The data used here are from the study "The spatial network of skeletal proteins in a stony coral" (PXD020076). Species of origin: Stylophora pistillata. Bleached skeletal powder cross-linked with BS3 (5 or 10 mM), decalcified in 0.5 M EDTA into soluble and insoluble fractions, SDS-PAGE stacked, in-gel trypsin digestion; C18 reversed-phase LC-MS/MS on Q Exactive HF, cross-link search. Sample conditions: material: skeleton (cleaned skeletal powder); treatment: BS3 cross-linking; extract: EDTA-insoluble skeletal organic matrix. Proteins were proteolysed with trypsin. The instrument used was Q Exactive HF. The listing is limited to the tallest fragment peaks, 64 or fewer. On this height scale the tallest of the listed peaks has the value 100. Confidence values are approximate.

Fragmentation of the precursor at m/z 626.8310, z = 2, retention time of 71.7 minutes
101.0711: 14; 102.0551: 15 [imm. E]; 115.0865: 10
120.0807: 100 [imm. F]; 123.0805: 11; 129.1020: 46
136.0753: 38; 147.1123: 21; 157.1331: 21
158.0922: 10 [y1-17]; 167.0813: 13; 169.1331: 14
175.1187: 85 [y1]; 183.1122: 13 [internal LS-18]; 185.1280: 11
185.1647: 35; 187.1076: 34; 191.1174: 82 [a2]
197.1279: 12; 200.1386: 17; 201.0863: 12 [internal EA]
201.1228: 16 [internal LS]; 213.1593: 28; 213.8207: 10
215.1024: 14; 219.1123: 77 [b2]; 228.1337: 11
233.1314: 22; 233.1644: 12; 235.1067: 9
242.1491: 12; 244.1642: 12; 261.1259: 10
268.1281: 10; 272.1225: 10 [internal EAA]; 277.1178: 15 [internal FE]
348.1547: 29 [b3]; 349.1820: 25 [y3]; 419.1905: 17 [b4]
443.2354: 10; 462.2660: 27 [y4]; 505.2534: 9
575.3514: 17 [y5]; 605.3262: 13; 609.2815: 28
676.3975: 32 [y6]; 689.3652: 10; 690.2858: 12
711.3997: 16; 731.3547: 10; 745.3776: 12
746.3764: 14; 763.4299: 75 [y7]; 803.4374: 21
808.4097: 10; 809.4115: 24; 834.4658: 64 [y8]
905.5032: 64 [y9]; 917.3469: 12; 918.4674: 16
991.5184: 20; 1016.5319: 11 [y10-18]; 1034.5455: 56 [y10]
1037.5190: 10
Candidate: AFEAASTILSSR - 0.99
Modifications: none
Theoretical neutral mass: 1251.6459 Da
Precursor mass error: +1.2 ppm
Cleavages seen: 9 of 11
Precursor neutral mass: 1251.647 Da